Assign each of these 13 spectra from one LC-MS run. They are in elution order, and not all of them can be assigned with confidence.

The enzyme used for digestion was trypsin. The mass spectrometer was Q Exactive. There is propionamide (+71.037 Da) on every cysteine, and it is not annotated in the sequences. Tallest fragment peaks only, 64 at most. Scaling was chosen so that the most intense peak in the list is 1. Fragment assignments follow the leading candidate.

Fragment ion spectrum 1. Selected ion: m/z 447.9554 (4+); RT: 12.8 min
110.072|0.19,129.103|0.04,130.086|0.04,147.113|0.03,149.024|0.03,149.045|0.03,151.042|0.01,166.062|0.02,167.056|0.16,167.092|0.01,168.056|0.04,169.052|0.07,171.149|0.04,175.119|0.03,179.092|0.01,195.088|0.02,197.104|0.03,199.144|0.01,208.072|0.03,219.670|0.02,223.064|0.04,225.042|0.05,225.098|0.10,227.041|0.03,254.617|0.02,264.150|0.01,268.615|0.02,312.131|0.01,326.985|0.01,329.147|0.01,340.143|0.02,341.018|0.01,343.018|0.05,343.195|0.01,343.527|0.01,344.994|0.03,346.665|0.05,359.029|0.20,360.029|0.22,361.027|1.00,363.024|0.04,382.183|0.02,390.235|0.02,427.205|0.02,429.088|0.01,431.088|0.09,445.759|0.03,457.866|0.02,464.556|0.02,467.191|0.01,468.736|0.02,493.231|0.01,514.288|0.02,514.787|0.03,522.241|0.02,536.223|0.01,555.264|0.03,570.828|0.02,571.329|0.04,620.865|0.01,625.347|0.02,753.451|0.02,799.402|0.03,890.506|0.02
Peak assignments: y1 +K at 147.113 | y4 +GSV at 390.235 | y5++ +H at 264.150 | y9 at 799.402 | y10++ +H at 468.736 | y15+++ at 493.231 | y16+++ +S at 522.241 | b2 +SH at 225.098 | b3 +S at 312.131 | b5 +SH at 536.223 | b5++ at 268.615 | b14+++ at 467.191 | y1-H2O at 129.103 | y1-NH3 at 130.086 | a2 at 197.104 | imm. H at 110.072
Leading candidate: SHSSHETSHGGASHGSVK (confidence 90%)
Molecular formula: C71H109N27O28 | Intensity explained: 18%

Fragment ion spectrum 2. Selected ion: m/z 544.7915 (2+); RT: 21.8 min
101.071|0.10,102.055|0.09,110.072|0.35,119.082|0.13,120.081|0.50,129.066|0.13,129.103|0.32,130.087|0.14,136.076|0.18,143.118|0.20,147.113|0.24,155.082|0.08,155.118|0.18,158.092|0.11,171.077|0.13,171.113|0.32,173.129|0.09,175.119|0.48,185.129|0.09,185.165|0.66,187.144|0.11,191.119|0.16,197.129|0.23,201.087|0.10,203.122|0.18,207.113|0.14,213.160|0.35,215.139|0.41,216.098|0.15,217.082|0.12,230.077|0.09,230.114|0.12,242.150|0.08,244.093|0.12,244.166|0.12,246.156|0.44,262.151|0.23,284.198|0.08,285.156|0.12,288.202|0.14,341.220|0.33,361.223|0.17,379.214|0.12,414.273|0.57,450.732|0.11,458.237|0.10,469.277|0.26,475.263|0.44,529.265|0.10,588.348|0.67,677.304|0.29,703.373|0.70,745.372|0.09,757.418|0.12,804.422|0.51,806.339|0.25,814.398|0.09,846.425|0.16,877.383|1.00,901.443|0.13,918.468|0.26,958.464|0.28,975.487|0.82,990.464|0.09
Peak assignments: y1 +R at 175.119 | y2 +S at 262.151 | y3 +V at 361.223 | y4 +N at 475.263 | y5 +L at 588.348 | y6 +D at 703.373 | y7 +T at 804.422 | y8 +N at 918.468 | y9 +G at 975.487 | b2 +LG at 171.113 | b3 +N at 285.156 | y1-NH3 at 158.092 | y4-NH3 at 458.237 | y8-NH3 at 901.443 | y8-H2O++ at 450.732 | y9-NH3 at 958.464 | a2 at 143.118
Leading candidate: LGNTDLNVSR (confidence 99%)
Molecular formula: C44H77N15O17 | Intensity explained: 36%
Apparently also in the isolation window: VLAEMNADAR (2+), giving b2 at 213.160 | y2 at 246.156 | b3 at 284.198 | y6 at 677.304 | y8 at 877.383 | y9 at 990.464

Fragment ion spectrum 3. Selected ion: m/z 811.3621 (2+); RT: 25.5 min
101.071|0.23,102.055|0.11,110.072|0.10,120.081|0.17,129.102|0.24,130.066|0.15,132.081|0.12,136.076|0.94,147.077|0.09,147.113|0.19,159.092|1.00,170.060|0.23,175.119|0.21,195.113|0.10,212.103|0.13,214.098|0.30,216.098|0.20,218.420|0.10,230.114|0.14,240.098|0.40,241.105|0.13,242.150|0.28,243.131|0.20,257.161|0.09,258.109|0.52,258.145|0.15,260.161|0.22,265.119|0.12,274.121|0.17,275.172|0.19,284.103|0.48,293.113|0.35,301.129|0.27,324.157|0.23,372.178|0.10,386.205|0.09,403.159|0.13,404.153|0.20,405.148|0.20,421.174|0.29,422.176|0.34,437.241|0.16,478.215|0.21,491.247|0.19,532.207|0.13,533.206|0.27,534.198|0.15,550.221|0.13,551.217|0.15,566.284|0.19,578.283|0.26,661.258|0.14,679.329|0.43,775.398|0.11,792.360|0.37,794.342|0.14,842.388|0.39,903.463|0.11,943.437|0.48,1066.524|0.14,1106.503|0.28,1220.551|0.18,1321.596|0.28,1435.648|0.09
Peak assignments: y1 +K at 147.113 | y2 +Q at 275.172 | y4 +SE at 491.247 | y5 +S at 578.283 | y6 +T at 679.329 | y7 +Y at 842.388 | y8 +T at 943.437 | y9 +Y at 1106.503 | y10 +N at 1220.551 | y11 +T at 1321.596 | y12 +N at 1435.648 | b2 +WN at 301.129 | y1-H2O at 129.102 | y2-H2O at 257.161 | y2-NH3 at 258.145 | y3-H2O at 386.205 | b2-NH3 at 284.103 | imm. Q at 101.071 | imm. E at 102.055 | imm. Y at 136.076 | imm. W at 159.092
Leading candidate: WNTNYTYTSSEQK (confidence 99%)
Molecular formula: C71H100N18O26 | Intensity explained: 44%

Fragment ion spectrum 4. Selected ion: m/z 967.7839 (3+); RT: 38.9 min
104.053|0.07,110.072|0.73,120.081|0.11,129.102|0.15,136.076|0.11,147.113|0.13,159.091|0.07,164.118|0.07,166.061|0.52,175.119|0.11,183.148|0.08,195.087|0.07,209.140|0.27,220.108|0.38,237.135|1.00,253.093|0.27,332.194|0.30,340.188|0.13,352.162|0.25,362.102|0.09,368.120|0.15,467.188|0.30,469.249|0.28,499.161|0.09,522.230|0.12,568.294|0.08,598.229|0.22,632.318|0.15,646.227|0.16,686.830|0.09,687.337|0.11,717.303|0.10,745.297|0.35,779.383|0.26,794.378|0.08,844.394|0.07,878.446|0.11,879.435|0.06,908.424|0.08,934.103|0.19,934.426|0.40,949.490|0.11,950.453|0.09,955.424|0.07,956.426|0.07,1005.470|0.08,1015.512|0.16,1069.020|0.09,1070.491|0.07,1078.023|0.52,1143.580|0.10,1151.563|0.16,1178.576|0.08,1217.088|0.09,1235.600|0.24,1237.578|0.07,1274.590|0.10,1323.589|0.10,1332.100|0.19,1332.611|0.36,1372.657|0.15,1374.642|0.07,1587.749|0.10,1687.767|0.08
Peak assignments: y1 +K at 147.113 | y3 +GQ at 332.194 | y4 +H at 469.249 | y5 +Y at 632.318 | y6 +F at 779.383 | y7 +V at 878.446 | y8 +H at 1015.512 | y9 +Y at 1178.576 | y10 +G at 1235.600 | y11 +H at 1372.657 | y11++ at 686.830 | y13 +SQ at 1587.749 | y13++ at 794.378 | b2 +VH at 237.135 | b3 +D at 352.162 | b4 +D at 467.188 | b5 +M at 598.229 | b6 +F at 745.297 | y1-H2O at 129.102 | y18-NH3++ at 1070.491 | a2 at 209.140 | a6 at 717.303 | HG internal at 195.087 | HD internal at 253.093 | DDM internal at 362.102 | HDD internal at 368.120 | HDDM internal at 499.161 | imm. M at 104.053 | imm. H at 110.072 | imm. F at 120.081 | imm. Y at 136.076 | y11++ iso1 at 687.337
Leading candidate: VHDDMFP[+15.9949]LEDVSQHGYHVFYHGQK (confidence 50%); alternatively VHDDM[+15.9949]FPLEDVSQHGYHVFYHGQK (confidence 40%)
The doubt is over which residue is modified.

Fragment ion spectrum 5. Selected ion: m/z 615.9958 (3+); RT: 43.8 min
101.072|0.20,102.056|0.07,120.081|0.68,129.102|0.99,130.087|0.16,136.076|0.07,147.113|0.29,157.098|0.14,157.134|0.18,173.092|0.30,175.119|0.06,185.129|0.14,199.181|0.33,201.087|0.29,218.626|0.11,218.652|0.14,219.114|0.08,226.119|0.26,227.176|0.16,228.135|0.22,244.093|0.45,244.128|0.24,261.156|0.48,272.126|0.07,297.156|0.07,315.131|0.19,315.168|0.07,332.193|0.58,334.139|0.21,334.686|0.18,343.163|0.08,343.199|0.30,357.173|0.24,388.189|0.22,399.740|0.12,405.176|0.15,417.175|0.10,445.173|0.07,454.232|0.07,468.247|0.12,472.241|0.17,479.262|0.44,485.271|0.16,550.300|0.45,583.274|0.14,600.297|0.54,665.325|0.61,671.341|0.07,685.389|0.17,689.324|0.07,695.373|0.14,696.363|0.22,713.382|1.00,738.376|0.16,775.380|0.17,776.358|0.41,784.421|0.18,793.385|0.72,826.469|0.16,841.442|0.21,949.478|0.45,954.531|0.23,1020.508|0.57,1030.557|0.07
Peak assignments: y1 +K at 147.113 | y2 +N at 261.156 | y3 +A at 332.193 | y4 +F at 479.262 | y5 +A at 550.300 | y6 +D at 665.325 | y7 +Q at 793.385 | y9 +GV at 949.478 | y10 +A at 1020.508 | b4 at 472.241 | b5 +Q at 600.297 | b6 +L at 713.382 | b7 +I at 826.469 | b9 +AG at 954.531 | y1-H2O at 129.102 | y1-NH3 at 130.087 | y2-NH3 at 244.128 | y3-NH3 at 315.168 | y7-H2O at 775.380 | y7-NH3 at 776.358 | y7-H2O++ at 388.189 | b4-H2O at 454.232 | b5-NH3 at 583.274 | b6-H2O at 695.373 | b6-NH3 at 696.363 | a6 at 685.389 | GV internal at 157.098 | IA-CO internal at 157.134 | IA internal at 185.129 | LI-CO internal at 199.181 | AF internal at 219.114 | LI internal at 227.176 | VQ internal at 228.135 | DQ internal at 244.093 | QDA internal at 315.131 | DAF internal at 334.139 | VQD internal at 343.163 | DAFA internal at 405.176 | KDQL internal at 485.271 | imm. Q at 101.072 | imm. F at 120.081
Leading candidate: LDKDQLIAGVQDAFANK (confidence 99%)
Molecular formula: C81H132N22O27 | Intensity explained: 80%

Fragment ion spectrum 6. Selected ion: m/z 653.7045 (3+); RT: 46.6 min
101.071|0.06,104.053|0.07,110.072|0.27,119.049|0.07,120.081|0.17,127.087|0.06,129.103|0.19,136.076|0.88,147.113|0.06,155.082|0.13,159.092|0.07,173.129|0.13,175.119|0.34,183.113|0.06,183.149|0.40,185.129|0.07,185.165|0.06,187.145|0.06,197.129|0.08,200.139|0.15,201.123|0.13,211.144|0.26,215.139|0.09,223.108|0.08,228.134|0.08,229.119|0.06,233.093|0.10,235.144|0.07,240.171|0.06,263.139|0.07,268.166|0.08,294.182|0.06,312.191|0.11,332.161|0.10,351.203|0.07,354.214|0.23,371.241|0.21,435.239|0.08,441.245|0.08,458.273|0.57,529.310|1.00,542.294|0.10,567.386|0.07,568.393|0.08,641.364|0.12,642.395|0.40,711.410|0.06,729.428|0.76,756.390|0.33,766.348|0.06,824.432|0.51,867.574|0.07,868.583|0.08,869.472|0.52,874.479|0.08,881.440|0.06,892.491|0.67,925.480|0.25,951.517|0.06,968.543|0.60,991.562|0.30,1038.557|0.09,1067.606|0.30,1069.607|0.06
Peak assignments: y1 +R at 175.119 | y3 +PV at 371.241 | y4 +S at 458.273 | y5 +A at 529.310 | y6 +L at 642.395 | y7 +S at 729.428 | y8 +Y at 892.491 | y9 +V at 991.562 | b5 at 542.294 | b6 +V at 641.364 | b7 +D at 756.390 | b8 +L at 869.472 | b8++ at 435.239 | b9 +V at 968.543 | b10 +V at 1067.606 | y3-NH3 at 354.214 | y4-NH3 at 441.245 | y7-H2O at 711.410 | y8-H2O at 874.479 | b5-NH3++ at 263.139 | b9-NH3 at 951.517 | SL-CO internal at 173.129 | SL-H2O internal at 183.113 | LA internal at 185.129 | PV internal at 197.129 | QV-CO internal at 200.139 | SL internal at 201.123 | QV internal at 228.134 | DL internal at 229.119 | imm. Q at 101.071 | imm. Y at 136.076
Leading candidate: KDLGQVDLVVYSLASPVR (confidence 99%)
Molecular formula: C88H147N23O27 | Intensity explained: 68%

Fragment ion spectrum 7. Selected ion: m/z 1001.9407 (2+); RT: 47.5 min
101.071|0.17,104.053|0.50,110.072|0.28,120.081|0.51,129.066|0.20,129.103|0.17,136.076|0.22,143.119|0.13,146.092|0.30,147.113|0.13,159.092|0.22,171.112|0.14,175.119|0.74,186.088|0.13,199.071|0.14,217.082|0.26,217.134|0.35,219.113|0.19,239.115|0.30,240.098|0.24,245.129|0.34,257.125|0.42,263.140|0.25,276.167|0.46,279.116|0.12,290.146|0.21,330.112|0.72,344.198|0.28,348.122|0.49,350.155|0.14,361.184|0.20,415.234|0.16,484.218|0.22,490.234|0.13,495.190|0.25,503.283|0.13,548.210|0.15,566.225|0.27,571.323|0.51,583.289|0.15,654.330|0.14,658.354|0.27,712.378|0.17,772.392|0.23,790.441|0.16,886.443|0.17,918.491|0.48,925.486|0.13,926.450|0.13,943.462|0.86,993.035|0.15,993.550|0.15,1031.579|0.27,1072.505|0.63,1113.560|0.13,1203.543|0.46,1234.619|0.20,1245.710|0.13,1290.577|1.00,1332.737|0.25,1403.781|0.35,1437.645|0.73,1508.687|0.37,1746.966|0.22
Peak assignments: y1 +R at 175.119 | y2 +D at 290.146 | y3 +A at 361.184 | y5 +PL at 571.323 | y6 +S at 658.354 | y7 +N at 772.392 | y8 +N at 886.443 | y9 +G at 943.462 | y10 +E at 1072.505 | y11 +M at 1203.543 | y12 +S at 1290.577 | y13 +F at 1437.645 | y14 +A at 1508.687 | b2 +DT at 217.082 | b3 +M at 348.122 | b4 +F at 495.190 | b5 +A at 566.225 | b2-H2O at 199.071 | b3-H2O at 330.112 | FA internal at 219.113 | MF internal at 279.116 | MFA internal at 350.155 | imm. M at 104.053 | imm. F at 120.081
Leading candidate: DTMFAFSMEGNNSPLADR (confidence 99%)
Molecular formula: C84H127N23O30S2 | Intensity explained: 53%

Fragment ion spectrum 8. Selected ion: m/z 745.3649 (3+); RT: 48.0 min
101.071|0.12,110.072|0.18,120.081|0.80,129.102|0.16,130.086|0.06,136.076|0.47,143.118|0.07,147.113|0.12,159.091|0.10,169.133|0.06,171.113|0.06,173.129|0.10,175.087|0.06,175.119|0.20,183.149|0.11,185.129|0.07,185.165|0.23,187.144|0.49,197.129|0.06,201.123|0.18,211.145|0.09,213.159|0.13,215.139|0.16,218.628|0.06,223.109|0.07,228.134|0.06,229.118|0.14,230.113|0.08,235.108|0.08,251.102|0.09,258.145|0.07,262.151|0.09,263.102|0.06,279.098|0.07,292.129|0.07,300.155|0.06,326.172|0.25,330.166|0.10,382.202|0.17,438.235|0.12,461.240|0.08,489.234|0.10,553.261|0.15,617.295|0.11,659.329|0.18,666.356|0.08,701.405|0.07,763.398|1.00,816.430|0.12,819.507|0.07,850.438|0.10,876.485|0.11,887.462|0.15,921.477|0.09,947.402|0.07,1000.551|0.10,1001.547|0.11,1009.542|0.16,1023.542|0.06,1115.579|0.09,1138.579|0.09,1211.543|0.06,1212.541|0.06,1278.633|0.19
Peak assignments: y1 +K at 147.113 | y3 +YQ at 438.235 | y4 +D at 553.261 | y6 +PL at 763.398 | y6++ at 382.202 | y7 +I at 876.485 | y8 +F at 1023.542 | y9 +D at 1138.579 | b2 +IS at 201.123 | b12 at 1211.543 | y1-H2O at 129.102 | y1-NH3 at 130.086 | y2-NH3 at 258.145 | a2 at 173.129 | PLD internal at 326.172 | TID internal at 330.166 | PLDY internal at 489.234 | PLDYQ internal at 617.295 | imm. Q at 101.071 | imm. F at 120.081 | imm. Y at 136.076 | b12 iso1 at 1212.541
Leading candidate: ISYSGDTASTIDFIPLDYQK (confidence 90%)
Molecular formula: C101H152N22O35 | Intensity explained: 49%

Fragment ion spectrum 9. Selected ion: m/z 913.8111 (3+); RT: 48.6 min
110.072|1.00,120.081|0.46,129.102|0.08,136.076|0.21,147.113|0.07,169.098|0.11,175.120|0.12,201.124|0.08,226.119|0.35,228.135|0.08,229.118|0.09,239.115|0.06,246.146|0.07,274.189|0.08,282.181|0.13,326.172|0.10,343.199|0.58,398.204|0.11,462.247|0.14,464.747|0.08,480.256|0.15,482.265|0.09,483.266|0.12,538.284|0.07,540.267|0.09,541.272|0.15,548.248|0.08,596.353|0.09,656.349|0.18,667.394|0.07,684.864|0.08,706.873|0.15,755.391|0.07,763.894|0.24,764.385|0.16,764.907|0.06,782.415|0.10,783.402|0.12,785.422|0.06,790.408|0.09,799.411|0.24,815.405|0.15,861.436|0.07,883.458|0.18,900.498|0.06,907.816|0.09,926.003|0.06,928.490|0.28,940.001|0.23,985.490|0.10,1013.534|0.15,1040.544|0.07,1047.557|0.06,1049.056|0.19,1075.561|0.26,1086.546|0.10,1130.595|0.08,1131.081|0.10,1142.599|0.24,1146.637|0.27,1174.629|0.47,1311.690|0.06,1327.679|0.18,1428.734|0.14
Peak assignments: y2 +QV at 246.146 | y3 +P at 343.199 | y4 +H at 480.256 | y7 +FAY at 861.436 | y10 +PAL at 1142.599 | y13 +GGA at 1327.679 | y14 +T at 1428.734 | y15++ +H at 783.402 | b4 at 548.248 | b7 +GPI at 815.405 | b8 +L at 928.490 | b8++ at 464.747 | b9 +F at 1075.561 | b9++ at 538.284 | b10 +V at 1174.629 | b11 +H at 1311.690 | b11++ at 656.349 | b12++ +T at 706.873 | b14++ +GG at 763.894 | b15++ +A at 799.411 | b17++ +PA at 883.458 | b18++ +L at 940.001 | b19++ +F at 1013.534 | b20++ +A at 1049.056 | b21++ +Y at 1130.595 | y2-H2O at 228.135 | y2-NH3 at 229.118 | y3-NH3 at 326.172 | y4-H2O at 462.247 | b15-H2O++ at 790.408 | b20-NH3++ at 1040.544 | a8 at 900.498 | a10 at 1146.637 | AP internal at 169.098 | PQ internal at 226.119 | HT internal at 239.115 | PAL internal at 282.181 | imm. H at 110.072 | imm. F at 120.081 | imm. Y at 136.076
Leading candidate: FRDEGPILFVHTGGAPALFAYHPQV (confidence 99%)
Molecular formula: C130H187N33O33 | Intensity explained: 78%

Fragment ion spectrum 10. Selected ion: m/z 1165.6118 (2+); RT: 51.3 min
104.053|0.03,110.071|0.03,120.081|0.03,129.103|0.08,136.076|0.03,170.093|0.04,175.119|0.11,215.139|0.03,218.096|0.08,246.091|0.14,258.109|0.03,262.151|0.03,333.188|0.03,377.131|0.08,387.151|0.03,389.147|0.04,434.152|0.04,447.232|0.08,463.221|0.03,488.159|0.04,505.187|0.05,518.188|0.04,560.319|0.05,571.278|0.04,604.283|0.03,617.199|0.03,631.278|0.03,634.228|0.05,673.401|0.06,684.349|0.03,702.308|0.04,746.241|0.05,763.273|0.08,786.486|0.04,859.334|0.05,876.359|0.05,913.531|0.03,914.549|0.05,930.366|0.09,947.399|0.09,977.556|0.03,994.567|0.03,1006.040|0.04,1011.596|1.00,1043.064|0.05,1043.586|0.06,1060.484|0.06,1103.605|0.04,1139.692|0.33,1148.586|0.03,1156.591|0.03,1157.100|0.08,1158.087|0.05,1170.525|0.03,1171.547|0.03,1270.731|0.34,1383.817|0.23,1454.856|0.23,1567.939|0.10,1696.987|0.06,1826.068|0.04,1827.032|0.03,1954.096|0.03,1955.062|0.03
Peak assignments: y1 +R at 175.119 | y2 +S at 262.151 | y3 +A at 333.188 | y4 +N at 447.232 | y5 +I at 560.319 | y6 +L at 673.401 | y7 +I at 786.486 | y9 +GA at 914.549 | y10 +P at 1011.596 | y11 +K at 1139.692 | y12 +M at 1270.731 | y13 +L at 1383.817 | y14 +A at 1454.856 | y15 +L at 1567.939 | y16 +E at 1696.987 | y19 +GAE at 1954.096 | y19++ at 977.556 | y20++ +M at 1043.064 | b2 +NM at 246.091 | b3 +M at 377.131 | b4 +G at 434.152 | b5 +A at 505.187 | b6 +E at 634.228 | b7 +E at 763.273 | b8 +L at 876.359 | b9 +A at 947.399 | b10 +L at 1060.484 | y10-NH3 at 994.567 | b5-NH3 at 488.159 | b6-NH3 at 617.199 | b7-NH3 at 746.241 | b8-NH3 at 859.334 | b9-NH3 at 930.366 | a2 at 218.096 | precursor-H2O++ at 1156.591 | precursor-NH3++ at 1157.100 | GAE internal at 258.109 | GAEE internal at 387.151 | MGAE internal at 389.147 | imm. M at 104.053
Leading candidate: NMMGAEELALMKPGAILINASR (confidence 99%)
Molecular formula: C99H172N28O30S3 | Intensity explained: 82%

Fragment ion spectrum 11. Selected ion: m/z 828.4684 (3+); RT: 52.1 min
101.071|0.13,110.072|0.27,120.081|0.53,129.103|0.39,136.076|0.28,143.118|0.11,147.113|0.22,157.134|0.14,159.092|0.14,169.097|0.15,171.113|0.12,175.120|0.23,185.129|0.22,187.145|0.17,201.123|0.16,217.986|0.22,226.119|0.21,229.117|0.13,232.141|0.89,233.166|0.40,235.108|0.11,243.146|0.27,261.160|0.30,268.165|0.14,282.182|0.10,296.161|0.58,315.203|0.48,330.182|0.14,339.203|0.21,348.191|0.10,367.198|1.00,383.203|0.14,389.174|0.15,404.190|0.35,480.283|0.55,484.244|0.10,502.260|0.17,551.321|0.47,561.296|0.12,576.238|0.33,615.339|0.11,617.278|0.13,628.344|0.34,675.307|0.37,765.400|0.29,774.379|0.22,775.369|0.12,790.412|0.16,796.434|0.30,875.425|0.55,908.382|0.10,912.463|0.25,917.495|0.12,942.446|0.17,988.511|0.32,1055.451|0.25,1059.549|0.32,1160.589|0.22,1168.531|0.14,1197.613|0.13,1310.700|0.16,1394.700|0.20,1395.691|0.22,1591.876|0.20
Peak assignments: y1 +K at 147.113 | y3 +PA at 315.203 | y7 at 628.344 | y8 +H at 765.400 | y8++ at 383.203 | y9 +F at 912.463 | y12 +DAV at 1197.613 | y13 +I at 1310.700 | y16 +PAI at 1591.876 | y16++ at 796.434 | y18++ +NK at 917.495 | b3 +[-17.0265]-QAL at 296.161 | b4 +A at 367.198 | b5 +L at 480.283 | b6 +A at 551.321 | y1-H2O at 129.103 | y2-NH3 at 201.123 | a3 at 268.165 | a4 at 339.203 | PAI internal at 282.182 | imm. Q at 101.071 | imm. H at 110.072 | imm. F at 120.081
Leading candidate: [-17.0265]-QALALAVNKPAIIDAVFHGAGQPAK (confidence 99%)
Molecular formula: C114H183N31O31 | Intensity explained: 44%

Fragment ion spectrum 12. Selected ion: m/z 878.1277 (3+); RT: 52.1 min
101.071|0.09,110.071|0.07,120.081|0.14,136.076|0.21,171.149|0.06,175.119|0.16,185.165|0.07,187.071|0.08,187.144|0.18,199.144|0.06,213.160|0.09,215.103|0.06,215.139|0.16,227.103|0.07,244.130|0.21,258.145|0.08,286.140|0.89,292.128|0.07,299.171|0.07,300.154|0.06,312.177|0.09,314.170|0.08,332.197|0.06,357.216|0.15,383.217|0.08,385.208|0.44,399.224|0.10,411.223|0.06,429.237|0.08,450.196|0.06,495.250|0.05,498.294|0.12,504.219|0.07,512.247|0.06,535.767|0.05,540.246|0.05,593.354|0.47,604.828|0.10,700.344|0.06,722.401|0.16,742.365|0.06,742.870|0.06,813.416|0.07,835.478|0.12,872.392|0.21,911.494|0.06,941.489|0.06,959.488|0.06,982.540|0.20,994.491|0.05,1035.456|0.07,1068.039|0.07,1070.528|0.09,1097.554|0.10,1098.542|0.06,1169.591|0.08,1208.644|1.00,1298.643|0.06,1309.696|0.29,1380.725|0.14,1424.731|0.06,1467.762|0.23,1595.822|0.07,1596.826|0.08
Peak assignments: y1 +R at 175.119 | y2 +H at 312.177 | y3 +A at 383.217 | y5 +PL at 593.354 | y6 +E at 722.401 | y7 +L at 835.478 | y8 +F at 982.540 | y10 +PE at 1208.644 | y10++ at 604.828 | y11 +T at 1309.696 | y12 +A at 1380.725 | y13 +S at 1467.762 | y14 +Q at 1595.822 | y18++ at 994.491 | y19++ +F at 1068.039 | b2 +AD at 187.071 | b3 +V at 286.140 | b4 +V at 385.208 | b5 +I at 498.294 | a3 at 258.145 | a4 at 357.216 | VV-CO internal at 171.149 | VI-CO internal at 185.165 | VV internal at 199.144 | VI internal at 213.160 | DV internal at 215.103 | PE internal at 227.103 | YQ internal at 292.128 | DVV internal at 314.170 | IFA internal at 332.197 | EPLA internal at 411.223 | TGYQ internal at 450.196 | imm. Q at 101.071 | imm. H at 110.071 | imm. F at 120.081 | imm. Y at 136.076 | y14 iso1 at 1596.826
Leading candidate: ADVVIFATGYQSATPEFLEPLAHR (confidence 90%)
Molecular formula: C121H182N30O36 | Intensity explained: 73%

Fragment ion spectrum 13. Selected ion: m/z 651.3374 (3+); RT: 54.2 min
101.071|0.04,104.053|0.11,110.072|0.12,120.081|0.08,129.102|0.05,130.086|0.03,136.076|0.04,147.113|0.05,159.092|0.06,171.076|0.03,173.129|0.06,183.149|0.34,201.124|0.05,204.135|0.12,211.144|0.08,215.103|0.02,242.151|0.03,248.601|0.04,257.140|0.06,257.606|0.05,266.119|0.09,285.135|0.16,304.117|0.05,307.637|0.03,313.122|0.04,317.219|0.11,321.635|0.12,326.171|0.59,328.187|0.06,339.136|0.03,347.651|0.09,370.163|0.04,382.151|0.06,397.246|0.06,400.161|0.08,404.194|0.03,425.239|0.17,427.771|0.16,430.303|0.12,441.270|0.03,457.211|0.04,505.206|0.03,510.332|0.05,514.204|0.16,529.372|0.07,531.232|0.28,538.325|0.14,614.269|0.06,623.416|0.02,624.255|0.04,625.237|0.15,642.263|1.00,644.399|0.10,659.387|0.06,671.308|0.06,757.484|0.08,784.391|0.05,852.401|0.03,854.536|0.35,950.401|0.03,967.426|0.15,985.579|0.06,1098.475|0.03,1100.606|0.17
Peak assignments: y1 +K at 147.113 | y2 +G at 204.135 | y3 +L at 317.219 | y4 +L at 430.303 | y5 +V at 529.372 | y6 +D at 644.399 | y7 +L at 757.484 | y8 +P at 854.536 | y8++ at 427.771 | y9 +M at 985.579 | y10 +D at 1100.606 | b2 +HF at 285.135 | b3 +D at 400.161 | b4 +N at 514.204 | b4++ at 257.606 | b5 +Q at 642.263 | b5++ at 321.635 | b6++ +P at 370.163 | b7 +I at 852.401 | b8 +D at 967.426 | b9 +M at 1098.475 | y1-H2O at 129.102 | y1-NH3 at 130.086 | b3-H2O at 382.151 | b4-H2O++ at 248.601 | b5-H2O at 624.255 | b5-NH3 at 625.237 | b5-NH3++ at 313.122 | b8-NH3 at 950.401 | a2 at 257.140 | a5 at 614.269 | PI-CO internal at 183.149 | PI internal at 211.144 | DV internal at 215.103 | PID internal at 326.171 | LDV internal at 328.187 | PLDV internal at 425.239 | LDVL internal at 441.270 | PIDM internal at 457.211 | FDNQ internal at 505.206 | PLDVL internal at 538.325 | imm. Q at 101.071 | imm. M at 104.053 | imm. H at 110.072 | imm. F at 120.081
Leading candidate: HFDNQPIDMPLDVLLGK (confidence 99%)
Molecular formula: C88H138N22O26S | Intensity explained: 83%